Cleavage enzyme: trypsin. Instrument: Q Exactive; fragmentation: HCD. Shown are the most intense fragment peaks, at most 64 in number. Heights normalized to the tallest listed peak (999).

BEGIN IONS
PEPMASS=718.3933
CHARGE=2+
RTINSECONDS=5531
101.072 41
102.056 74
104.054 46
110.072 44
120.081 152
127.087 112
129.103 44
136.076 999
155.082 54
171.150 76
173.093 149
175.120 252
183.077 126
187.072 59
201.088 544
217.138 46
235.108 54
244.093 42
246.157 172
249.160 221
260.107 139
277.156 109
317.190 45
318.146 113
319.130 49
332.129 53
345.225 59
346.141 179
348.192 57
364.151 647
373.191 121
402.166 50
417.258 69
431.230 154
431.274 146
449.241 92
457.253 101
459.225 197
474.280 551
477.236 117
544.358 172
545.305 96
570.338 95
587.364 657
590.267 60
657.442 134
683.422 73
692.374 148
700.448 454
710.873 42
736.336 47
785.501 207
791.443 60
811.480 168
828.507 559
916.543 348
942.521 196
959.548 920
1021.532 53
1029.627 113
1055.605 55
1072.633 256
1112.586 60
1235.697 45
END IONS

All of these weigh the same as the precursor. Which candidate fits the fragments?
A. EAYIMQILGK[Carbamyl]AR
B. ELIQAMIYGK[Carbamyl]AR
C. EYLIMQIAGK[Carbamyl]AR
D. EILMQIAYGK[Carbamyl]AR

Answer: A (EAYIMQILGK[Carbamyl]AR). Counting the matched b and y ions gives 14 for A, 4 for B, 5 for C and 4 for D.

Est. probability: 90%
Annotated peaks: 101.072: Imm-Q, 102.056: a(1), 104.054: Imm-M, 136.076: Imm-Y, 173.093: a(2), 175.120: y(1), 183.077: b(2)-H2O, 201.088: b(2), 235.108: internal AY, 246.157: y(2), 249.160: internal YI-CO, 260.107: internal MQ, 277.156: internal YI, 346.141: b(3)-H2O, 348.192: internal AYI, 364.151: b(3), 373.191: internal IMQ, 417.258: y(3), 449.241: a(4), 457.253: y(4)-NH3, 459.225: b(4)-H2O, 474.280: y(4), 477.236: b(4), 570.338: y(5)-NH3, 587.364: y(5), 590.267: b(5)-H2O, 683.422: y(6)-NH3, 700.448: y(6), 736.336: b(6), 811.480: y(7)-NH3, 828.507: y(7), 942.521: y(8)-NH3, 959.548: y(8), 1055.605: y(9)-NH3, 1072.633: y(9), 1235.697: y(10)